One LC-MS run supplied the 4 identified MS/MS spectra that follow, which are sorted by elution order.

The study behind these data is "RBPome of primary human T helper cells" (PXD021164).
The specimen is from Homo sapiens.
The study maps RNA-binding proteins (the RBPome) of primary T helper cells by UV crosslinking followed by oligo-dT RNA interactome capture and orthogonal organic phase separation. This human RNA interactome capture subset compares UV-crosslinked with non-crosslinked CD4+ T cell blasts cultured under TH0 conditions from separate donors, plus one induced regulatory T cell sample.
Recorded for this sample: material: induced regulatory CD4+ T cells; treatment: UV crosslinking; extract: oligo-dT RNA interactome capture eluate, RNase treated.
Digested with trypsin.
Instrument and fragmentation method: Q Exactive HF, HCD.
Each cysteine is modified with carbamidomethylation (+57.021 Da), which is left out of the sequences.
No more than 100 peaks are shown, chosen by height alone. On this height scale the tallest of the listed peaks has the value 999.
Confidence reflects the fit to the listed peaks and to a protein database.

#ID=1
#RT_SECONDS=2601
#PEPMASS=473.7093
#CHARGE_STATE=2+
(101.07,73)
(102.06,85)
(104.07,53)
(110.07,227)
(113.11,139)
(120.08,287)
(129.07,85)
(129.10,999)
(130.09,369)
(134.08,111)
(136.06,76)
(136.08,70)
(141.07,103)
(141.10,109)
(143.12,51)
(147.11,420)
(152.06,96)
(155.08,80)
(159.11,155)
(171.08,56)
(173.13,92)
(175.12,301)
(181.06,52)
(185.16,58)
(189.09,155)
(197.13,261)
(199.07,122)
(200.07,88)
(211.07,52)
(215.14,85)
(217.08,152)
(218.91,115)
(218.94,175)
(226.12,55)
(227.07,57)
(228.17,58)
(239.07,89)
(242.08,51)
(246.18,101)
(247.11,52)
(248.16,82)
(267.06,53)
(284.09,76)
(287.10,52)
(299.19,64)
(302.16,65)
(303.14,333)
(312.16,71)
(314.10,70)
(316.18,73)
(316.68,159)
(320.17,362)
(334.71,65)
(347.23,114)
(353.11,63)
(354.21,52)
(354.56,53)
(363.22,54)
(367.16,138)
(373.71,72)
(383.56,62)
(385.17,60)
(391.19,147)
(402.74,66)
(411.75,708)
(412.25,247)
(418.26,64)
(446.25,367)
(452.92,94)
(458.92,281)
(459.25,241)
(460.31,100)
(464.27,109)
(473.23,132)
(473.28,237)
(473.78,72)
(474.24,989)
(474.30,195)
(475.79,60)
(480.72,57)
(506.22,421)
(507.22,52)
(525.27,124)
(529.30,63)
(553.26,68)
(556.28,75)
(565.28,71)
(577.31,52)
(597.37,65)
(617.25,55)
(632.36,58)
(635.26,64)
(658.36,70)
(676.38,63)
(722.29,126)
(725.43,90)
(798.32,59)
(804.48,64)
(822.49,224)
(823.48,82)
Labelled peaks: 175.12 (y1) | 391.19 (y3) | 506.22 (y4) | 635.26 (y5) | 722.29 (y6) | 312.16 (b3) | 617.25 (y5-H2O) | 197.13 (a2) | 101.07 (immonium Q) | 102.06 (immonium E) | 507.22 (y4 13C)
Sequence: (-17.03)-QISEDSER
Probability: 0.90
Other contenders: none
Mods: cyclisation to pyroglutamate on the N-terminus; Error: +0.1 ppm; Matched intensity: 12%; Protein's organism: Homo sapiens; Observed mass: 945.404 Da

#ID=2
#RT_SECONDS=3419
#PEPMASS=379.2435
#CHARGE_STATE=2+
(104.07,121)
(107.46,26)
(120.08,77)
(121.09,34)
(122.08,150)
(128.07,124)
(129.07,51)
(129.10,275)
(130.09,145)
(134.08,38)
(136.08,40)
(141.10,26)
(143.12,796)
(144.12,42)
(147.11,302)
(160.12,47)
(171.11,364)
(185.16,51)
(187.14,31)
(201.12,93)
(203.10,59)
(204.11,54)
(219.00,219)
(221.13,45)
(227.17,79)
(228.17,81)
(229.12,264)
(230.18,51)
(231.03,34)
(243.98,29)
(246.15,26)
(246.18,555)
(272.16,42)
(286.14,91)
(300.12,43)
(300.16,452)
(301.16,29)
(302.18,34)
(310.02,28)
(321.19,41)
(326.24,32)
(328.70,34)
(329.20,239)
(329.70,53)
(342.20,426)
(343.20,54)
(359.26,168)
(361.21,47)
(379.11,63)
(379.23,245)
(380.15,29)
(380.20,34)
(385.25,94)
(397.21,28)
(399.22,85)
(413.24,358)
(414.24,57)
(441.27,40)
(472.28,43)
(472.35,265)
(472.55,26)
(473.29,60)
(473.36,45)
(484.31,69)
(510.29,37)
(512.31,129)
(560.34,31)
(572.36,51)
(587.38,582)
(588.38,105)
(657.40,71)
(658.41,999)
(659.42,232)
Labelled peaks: 147.11 (y1) | 246.18 (y2) | 359.26 (y3) | 472.35 (y4) | 587.38 (y5) | 658.41 (y6) | 171.11 (b2) | 286.14 (b3) | 399.22 (b4) | 512.31 (b5) | 129.10 (y1-H2O) | 130.09 (y1-NH3) | 228.17 (y2-H2O) | 143.12 (a2) | 484.31 (a5) | 201.12 (DL-CO internal) | 227.17 (LL internal) | 229.12 (DL internal) | 300.16 (ADL internal) | 342.20 (DLL internal) | 413.24 (ADLL internal) | 441.27 (DLLV internal) | 144.12 (a2 13C) | 301.16 (ADL internal 13C) | 343.20 (DLL internal 13C) | 414.24 (ADLL internal 13C) | 473.36 (y4 13C) | 588.38 (y5 13C) | 659.42 (y6 13C)
Sequence: VADLLVK
Probability: 0.99
Other contenders: none
Mods: none; Error: -2.8 ppm; Matched intensity: 72%; Protein's organism: Homo sapiens; Observed mass: 756.472 Da

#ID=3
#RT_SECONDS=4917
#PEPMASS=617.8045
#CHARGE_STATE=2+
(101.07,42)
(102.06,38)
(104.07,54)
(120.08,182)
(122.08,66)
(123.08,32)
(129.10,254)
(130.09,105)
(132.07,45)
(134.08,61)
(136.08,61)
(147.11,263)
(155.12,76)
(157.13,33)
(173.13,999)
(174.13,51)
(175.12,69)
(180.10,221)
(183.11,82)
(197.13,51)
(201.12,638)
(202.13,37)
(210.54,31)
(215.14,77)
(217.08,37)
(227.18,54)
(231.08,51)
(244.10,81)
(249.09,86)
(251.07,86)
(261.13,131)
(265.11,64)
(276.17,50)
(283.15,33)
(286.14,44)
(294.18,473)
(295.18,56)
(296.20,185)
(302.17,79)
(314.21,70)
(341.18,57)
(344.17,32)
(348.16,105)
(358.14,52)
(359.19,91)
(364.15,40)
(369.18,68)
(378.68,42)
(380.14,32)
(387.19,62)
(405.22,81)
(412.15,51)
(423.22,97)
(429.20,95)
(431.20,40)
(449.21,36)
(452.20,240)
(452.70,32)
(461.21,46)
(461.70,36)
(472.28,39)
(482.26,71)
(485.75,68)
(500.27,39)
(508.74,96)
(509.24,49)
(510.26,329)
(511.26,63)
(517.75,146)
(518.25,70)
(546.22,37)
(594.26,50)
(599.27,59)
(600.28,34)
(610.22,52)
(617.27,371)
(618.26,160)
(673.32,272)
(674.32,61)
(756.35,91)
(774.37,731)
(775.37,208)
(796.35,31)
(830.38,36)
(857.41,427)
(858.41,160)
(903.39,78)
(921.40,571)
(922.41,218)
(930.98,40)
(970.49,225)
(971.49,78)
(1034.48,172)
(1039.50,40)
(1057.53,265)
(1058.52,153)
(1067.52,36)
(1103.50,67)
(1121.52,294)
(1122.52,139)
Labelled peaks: 147.11 (y1) | 294.18 (y2) | 423.22 (y3) | 510.26 (y4) | 673.32 (y5) | 774.37 (y6) | 921.40 (y7) | 461.21 (y7++) | 1034.48 (y8) | 517.75 (y8++) | 1121.52 (y9) | 201.12 (b2) | 314.21 (b3) | 129.10 (y1-H2O) | 130.09 (y1-NH3) | 276.17 (y2-H2O) | 405.22 (y3-H2O) | 756.35 (y6-H2O) | 378.68 (y6-H2O++) | 857.41 (y7-CH4SO) | 903.39 (y7-H2O) | 429.20 (y7-CH4SO++) | 452.20 (y7-H2O++) | 970.49 (y8-CH4SO) | 485.75 (y8-CH4SO++) | 508.74 (y8-H2O++) | 1057.53 (y9-CH4SO) | 183.11 (b2-H2O) | 296.20 (b3-H2O) | 173.13 (a2) | 217.08 (SE internal) | 231.08 (M(+15.99)T-H2O internal) | 249.09 (M(+15.99)T internal) | 261.13 (IM(+15.99) internal) | 348.16 (SIM(+15.99) internal) | 364.15 (SEF internal) | 412.15 (M(+15.99)TY internal) | 449.21 (SIM(+15.99)T internal) | 102.06 (immonium E) | 120.08 (immonium F) | 136.08 (immonium Y) | 174.13 (a2 13C) | 202.13 (b2 13C) | 295.18 (y2 13C) | 452.70 (y7-H2O++ 13C) | 509.24 (y8-H2O++ 13C) | 511.26 (y4 13C) | 518.25 (y8++ 13C) | 674.32 (y5 13C) | 775.37 (y6 13C) | 858.41 (y7-CH4SO 13C) | 922.41 (y7 13C) | 971.49 (y8-CH4SO 13C) | 1058.52 (y9-CH4SO 13C) | 1122.52 (y9 13C)
Sequence: ISIM(+15.99)TYSEFK
Probability: 0.99
Other contenders: none
Mods: oxidation on M4; Error: -0.5 ppm; Matched intensity: 77%; Protein's organism: Homo sapiens; Observed mass: 1233.594 Da

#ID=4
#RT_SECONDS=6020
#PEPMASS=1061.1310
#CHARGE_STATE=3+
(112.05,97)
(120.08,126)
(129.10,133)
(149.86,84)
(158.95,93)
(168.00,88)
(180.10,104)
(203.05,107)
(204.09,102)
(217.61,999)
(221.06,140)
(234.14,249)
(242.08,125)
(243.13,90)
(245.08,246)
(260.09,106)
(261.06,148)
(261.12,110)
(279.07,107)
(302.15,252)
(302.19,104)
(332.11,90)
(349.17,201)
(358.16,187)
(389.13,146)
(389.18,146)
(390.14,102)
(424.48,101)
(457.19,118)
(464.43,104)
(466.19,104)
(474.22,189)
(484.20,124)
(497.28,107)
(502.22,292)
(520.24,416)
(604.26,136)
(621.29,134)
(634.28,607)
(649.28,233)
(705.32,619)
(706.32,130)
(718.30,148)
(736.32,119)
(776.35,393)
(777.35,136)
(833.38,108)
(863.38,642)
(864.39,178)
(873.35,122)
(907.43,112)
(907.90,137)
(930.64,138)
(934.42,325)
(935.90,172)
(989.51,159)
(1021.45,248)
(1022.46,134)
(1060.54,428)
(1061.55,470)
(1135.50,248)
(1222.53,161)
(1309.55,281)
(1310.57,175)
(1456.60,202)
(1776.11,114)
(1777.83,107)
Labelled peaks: 234.14 (y2) | 349.17 (y3) | 520.24 (y5) | 634.28 (y6) | 705.32 (y7) | 776.35 (y8) | 863.38 (y9) | 934.42 (y10) | 1021.45 (y11) | 1135.50 (y12) | 1222.53 (y13) | 1309.55 (y14) | 1456.60 (y15) | 935.90 (y19++) | 260.09 (b3) | 389.13 (b4) | 502.22 (b5) | 649.28 (b6) | 736.32 (b7) | 129.10 (y1-H2O) | 242.08 (b3-H2O) | 484.20 (b5-H2O) | 718.30 (b7-H2O) | 474.22 (a5) | 621.29 (a6) | 243.13 (EL internal) | 245.08 (DE internal) | 302.15 (GPF internal) | 332.11 (SDE internal) | 358.16 (DEL internal) | 120.08 (immonium F) | 706.32 (y7 13C) | 777.35 (y8 13C) | 864.39 (y9 13C) | 1022.46 (y11 13C)
Sequence: GSDELFSTCVTNGPFIM(+15.99)SSNSASAANGNDSK
Probability: 0.99
Other contenders: none
Mods: oxidation on M17; Error: +3.1 ppm; Matched intensity: 61%; Protein's organism: Homo sapiens; Observed mass: 3180.371 Da